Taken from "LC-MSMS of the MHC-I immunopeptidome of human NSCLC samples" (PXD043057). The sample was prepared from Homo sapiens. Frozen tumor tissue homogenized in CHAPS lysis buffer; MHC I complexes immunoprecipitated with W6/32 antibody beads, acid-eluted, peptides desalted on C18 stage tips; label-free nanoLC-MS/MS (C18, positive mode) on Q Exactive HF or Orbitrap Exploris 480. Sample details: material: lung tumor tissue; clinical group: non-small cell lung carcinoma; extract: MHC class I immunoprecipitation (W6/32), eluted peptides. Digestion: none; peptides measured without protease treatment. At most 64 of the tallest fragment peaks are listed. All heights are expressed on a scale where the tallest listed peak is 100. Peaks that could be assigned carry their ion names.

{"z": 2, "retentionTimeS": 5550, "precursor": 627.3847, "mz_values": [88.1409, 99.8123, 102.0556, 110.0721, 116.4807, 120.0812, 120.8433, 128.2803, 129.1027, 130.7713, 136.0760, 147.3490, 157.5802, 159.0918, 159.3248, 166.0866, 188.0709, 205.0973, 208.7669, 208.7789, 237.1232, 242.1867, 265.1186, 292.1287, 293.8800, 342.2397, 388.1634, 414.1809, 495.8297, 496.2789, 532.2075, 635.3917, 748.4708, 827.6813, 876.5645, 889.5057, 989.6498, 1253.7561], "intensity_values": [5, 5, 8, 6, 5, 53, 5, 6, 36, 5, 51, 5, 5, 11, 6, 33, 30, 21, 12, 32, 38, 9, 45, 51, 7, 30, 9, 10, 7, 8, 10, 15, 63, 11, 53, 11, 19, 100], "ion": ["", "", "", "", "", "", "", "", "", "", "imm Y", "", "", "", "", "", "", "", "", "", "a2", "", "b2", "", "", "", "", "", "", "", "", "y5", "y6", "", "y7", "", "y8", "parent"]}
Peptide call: TYLKIARLYL, good, 90%
PTMs: none
Monoisotopic mass: 1252.7543 Da
Precursor error: +0.4 ppm
Bonds covered: 4 of 9
Observed mass: 1252.755 Da
Order taken from the database: T1-Y2, A6-L10